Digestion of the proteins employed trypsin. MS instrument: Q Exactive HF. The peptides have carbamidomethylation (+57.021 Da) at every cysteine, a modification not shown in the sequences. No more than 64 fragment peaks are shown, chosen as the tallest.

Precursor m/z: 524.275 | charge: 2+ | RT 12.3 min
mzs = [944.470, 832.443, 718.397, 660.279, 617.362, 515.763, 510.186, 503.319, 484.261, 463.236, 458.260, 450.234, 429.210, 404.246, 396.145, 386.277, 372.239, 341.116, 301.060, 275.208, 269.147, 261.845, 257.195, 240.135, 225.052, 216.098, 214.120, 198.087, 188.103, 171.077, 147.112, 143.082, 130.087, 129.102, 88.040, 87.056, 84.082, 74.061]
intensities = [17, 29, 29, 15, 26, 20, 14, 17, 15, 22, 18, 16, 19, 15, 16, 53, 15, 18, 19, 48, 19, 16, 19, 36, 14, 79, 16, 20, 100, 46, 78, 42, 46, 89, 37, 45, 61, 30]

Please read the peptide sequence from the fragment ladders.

The precursor, m/z 524.275 with charge state 2+, has neutral mass 1046.535 Da.

Reading the y ions from the C-terminus, with water plus a proton (19.018) as the start:
y1 147.112: +128.094 = K
y2 275.208: +128.096 = K
y3 404.246: +129.038 = E
y4 503.319: +99.073 = V
y5 617.362: +114.043 = N
y6 718.397: +101.035 = T
y7 832.443: +114.046 = N
From the last y ion to the whole peptide (MH+): 215.10 = a mass that would fit N + T, or Q + S

Sequence with mass gaps: (215.10 Da)NTNVEKK.

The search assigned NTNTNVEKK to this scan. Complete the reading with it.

215.10 Da is NT, whose residues add up to 215.091.
Total: 1046.536 Da calculated, 1046.535 Da from the precursor.

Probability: 0.99
Fragment annotation: 147.112 [y1], 275.208 [y2], 404.246 [y3], 503.319 [y4], 617.362 [y5], 718.397 [y6], 832.443 [y7], 216.098 [b2], 129.102 [y1-H2O], 130.087 [y1-NH3], 257.195 [y2-H2O], 198.087 [b2-H2O], 87.056 [a1], 188.103 [a2], 515.763 [precursor-NH3^2+], 214.120 [internal NV], 429.210 [internal NTNV], 74.061 [immonium T], 84.082 [immonium K-NH3]